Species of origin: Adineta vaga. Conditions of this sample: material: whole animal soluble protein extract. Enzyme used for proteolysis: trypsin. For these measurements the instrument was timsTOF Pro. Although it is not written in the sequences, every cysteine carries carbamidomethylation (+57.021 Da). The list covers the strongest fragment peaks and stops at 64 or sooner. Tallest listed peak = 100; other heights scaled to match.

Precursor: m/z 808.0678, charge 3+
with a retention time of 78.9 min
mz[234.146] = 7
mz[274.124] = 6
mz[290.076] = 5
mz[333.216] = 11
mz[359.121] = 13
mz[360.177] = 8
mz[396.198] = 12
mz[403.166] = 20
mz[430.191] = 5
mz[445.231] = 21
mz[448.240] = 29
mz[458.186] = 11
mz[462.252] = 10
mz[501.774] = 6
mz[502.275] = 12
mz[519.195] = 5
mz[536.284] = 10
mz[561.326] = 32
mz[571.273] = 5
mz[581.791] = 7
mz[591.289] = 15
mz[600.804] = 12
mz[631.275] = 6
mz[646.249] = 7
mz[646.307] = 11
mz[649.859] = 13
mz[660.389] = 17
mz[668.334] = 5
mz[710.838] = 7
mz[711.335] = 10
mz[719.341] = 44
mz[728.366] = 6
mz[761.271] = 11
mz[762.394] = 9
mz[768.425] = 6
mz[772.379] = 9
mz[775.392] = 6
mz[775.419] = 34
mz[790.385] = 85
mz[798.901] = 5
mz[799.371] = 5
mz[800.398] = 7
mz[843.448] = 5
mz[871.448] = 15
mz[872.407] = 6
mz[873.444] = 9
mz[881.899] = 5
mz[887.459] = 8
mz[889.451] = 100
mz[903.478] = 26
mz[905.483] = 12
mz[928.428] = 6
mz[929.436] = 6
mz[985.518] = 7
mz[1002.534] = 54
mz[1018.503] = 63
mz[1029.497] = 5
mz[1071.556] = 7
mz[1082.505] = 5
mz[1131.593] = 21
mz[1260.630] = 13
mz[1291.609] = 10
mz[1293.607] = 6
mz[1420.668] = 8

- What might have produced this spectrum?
  HPQVEQAVLCEIDQDVIDVSK
Estimated probability: 0.99

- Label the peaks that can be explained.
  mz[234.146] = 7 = y2
mz[274.124] = 6 = internal LC
mz[290.076] = 5 = ?
mz[333.216] = 11 = y3
mz[359.121] = 13 = internal DQD
mz[360.177] = 8 = b6++
mz[396.198] = 12 = ?
mz[403.166] = 20 = internal LCE
mz[430.191] = 5 = ?
mz[445.231] = 21 = b8++
mz[448.240] = 29 = y4
mz[458.186] = 11 = internal DQDV
mz[462.252] = 10 = b4
mz[501.774] = 6 = b9++
mz[502.275] = 12 = ?
mz[519.195] = 5 = ?
mz[536.284] = 10 = ?
mz[561.326] = 32 = y5
mz[571.273] = 5 = ?
mz[581.791] = 7 = b10++
mz[591.289] = 15 = b5
mz[600.804] = 12 = ?
mz[631.275] = 6 = ?
mz[646.249] = 7 = ?
mz[646.307] = 11 = b11++
mz[649.859] = 13 = ?
mz[660.389] = 17 = y6
mz[668.334] = 5 = ?
mz[710.838] = 7 = y12++
mz[711.335] = 10 = y12++ isotope
mz[719.341] = 44 = b6
mz[728.366] = 6 = ?
mz[761.271] = 11 = ?
mz[762.394] = 9 = a7
mz[768.425] = 6 = ?
mz[772.379] = 9 = b7-H2O
mz[775.392] = 6 = ?
mz[775.419] = 34 = y7
mz[790.385] = 85 = b7
mz[798.901] = 5 = ?
mz[799.371] = 5 = ?
mz[800.398] = 7 = ?
mz[843.448] = 5 = ?
mz[871.448] = 15 = b8-H2O
mz[872.407] = 6 = ?
mz[873.444] = 9 = ?
mz[881.899] = 5 = b15++
mz[887.459] = 8 = ?
mz[889.451] = 100 = b8
mz[903.478] = 26 = y8
mz[905.483] = 12 = ?
mz[928.428] = 6 = ?
mz[929.436] = 6 = ?
mz[985.518] = 7 = b9-NH3
mz[1002.534] = 54 = b9
mz[1018.503] = 63 = y9
mz[1029.497] = 5 = ?
mz[1071.556] = 7 = ?
mz[1082.505] = 5 = ?
mz[1131.593] = 21 = y10
mz[1260.630] = 13 = y11
mz[1291.609] = 10 = b11
mz[1293.607] = 6 = ?
mz[1420.668] = 8 = y12

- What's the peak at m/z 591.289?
  That's b5 at m/z 591.289, in other words the first 5 residues (HPQVE), charge 1+.

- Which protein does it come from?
  Spermidine synthase (EDS130_LOCUS1044, A0A813N135, Adineta ricciae), residues 105 to 125 (shared; other genes: 4).

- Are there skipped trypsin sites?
  There are none.

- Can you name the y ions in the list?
  y2, y3, y4, y5, y6, y7, y8, y9, y10, y11 and y12.